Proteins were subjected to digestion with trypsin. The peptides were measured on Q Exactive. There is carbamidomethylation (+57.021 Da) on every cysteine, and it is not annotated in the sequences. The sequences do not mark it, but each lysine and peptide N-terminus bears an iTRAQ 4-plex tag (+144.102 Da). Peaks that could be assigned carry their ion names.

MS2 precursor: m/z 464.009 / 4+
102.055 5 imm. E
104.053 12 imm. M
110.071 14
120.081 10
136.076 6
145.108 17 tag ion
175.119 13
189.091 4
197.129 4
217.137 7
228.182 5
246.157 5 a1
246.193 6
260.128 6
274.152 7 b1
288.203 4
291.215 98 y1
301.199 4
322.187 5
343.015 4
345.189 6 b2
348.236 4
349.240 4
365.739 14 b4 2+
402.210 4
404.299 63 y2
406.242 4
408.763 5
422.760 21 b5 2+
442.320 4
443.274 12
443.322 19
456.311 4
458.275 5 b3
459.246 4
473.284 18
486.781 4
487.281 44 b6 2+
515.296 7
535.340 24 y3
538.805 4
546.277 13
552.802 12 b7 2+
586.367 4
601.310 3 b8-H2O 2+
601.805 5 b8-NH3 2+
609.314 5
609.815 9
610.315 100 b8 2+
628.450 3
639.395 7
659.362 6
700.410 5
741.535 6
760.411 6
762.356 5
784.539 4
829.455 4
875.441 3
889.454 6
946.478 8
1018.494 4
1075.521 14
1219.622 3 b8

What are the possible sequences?
EALKNEMDVMIK - 0.99